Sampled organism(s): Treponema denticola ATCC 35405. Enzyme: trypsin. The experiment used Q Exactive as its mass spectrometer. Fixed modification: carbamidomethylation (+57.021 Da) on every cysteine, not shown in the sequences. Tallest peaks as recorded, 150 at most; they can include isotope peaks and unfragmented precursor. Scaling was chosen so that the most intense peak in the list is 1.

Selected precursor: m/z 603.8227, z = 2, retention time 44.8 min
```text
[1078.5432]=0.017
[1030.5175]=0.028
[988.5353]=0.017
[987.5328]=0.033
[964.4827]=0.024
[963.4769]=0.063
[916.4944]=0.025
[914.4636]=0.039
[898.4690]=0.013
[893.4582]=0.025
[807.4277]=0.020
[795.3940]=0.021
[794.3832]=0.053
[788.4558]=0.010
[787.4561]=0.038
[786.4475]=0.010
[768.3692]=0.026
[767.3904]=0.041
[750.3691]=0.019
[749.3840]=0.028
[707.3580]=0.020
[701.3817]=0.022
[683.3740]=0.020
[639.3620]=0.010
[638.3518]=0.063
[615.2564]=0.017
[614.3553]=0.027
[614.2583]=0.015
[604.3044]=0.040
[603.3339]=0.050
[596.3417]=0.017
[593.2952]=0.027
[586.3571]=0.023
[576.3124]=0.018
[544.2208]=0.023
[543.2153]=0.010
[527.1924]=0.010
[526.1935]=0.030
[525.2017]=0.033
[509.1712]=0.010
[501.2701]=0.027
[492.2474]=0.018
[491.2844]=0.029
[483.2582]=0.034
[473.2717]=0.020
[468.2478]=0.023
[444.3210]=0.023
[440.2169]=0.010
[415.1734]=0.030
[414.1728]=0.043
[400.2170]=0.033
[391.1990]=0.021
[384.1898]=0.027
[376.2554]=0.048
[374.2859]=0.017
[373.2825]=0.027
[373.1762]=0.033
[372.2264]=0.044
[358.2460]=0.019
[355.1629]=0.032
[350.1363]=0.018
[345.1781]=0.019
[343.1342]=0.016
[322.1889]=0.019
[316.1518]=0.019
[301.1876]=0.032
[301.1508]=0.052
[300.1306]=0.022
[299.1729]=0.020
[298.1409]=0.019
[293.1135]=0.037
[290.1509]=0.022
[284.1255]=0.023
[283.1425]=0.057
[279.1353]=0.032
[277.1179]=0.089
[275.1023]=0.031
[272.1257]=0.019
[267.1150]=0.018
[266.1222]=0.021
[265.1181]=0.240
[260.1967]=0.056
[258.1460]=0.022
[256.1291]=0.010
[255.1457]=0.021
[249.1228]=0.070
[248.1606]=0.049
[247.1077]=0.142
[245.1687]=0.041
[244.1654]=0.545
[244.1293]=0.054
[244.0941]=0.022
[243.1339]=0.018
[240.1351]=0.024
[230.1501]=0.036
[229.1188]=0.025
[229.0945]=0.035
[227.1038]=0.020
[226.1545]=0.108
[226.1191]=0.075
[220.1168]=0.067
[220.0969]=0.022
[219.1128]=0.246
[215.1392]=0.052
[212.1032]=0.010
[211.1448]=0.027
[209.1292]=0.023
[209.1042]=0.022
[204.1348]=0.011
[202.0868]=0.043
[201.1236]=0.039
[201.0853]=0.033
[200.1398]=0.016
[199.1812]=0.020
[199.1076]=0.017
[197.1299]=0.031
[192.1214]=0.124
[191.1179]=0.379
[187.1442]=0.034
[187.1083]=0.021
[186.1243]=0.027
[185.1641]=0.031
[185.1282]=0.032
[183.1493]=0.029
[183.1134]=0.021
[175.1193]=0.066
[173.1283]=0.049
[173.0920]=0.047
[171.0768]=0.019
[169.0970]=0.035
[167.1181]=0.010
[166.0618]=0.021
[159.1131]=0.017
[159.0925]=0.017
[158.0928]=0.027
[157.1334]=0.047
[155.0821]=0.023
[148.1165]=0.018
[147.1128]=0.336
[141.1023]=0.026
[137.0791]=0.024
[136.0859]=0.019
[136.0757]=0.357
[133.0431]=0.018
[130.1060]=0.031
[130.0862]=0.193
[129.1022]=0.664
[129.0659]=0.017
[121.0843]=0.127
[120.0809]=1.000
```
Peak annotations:
120.0809: immonium F
121.0843: immonium F M+1
129.1022: y1-H2O
130.0862: y1-NH3
130.1060: y1-H2O M+1
147.1128: y1
148.1165: y1 M+1
169.0970: b2-NH3
186.1243: b2
226.1545: y2-H2O
244.1654: y2
245.1687: y2 M+1
272.1257: internal-GDV
283.1425: b3-H2O
284.1255: b3-NH3
298.1409: internal-DVT-H2O
301.1508: b3
316.1518: internal-DVT
345.1781: y6-NH3^2+
350.1363: internal-SFD
372.2264: a4
400.2170: b4
473.2717: a5
483.2582: b5-H2O
501.2701: b5
586.3571: a6
593.2952: y5
596.3417: b6-H2O
614.3553: b6
683.3740: b7-H2O
701.3817: b7
807.4277: y7
963.4769: b9
964.4827: b9 M+1
1078.5432: y10
Assignment: KGDVTISFDPK (prob. 99%)
Mods: none | Bonds covered: 9 of 10 | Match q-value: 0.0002 | Neutral mass: 1205.631 Da | Residues whose order the peaks leave open: F8-D9